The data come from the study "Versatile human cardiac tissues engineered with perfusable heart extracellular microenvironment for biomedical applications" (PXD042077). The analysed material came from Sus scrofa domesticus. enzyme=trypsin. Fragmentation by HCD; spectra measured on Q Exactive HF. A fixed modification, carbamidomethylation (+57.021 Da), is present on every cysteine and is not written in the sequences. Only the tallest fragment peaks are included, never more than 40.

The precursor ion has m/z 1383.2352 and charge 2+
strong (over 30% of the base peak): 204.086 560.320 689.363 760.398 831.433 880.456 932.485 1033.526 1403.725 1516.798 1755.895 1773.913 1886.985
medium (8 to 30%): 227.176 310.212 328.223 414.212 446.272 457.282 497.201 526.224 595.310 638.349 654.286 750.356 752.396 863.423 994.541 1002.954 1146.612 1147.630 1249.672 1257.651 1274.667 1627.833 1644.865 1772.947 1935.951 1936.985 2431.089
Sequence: IITFYNQLQQLEQITTAAENWLK (very high, 99%)
Modified residues: none
Molecular formula: C127H197N31O38
Calculated mass: 2764.4436 Da
Backbone bonds with an ion: 17 of 22
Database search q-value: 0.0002
Fragment annotation: 1033.53 [y9]; 760.40 [y6]; 1403.73 [y12]; 880.46 [b7]; 831.43 [y7]; 1516.80 [y13]; 560.32 [y4]; 932.49 [y8]; 1755.90 [y15-NH3]; 689.36 [y5]; 1644.87 [y14]; 310.21 [b3-H2O]; 1627.83 [y14-NH3]; 1146.61 [y10]; 457.28 [b4-H2O]; 863.42 [b7-NH3]; 227.18 [b2]; 638.35 [b5]; 1274.67 [y11]; 1257.65 [y11-NH3]; 752.40 [b6]; 1249.67 [b10]; 328.22 [b3]; 414.21 [internal NWL]; 446.27 [y3]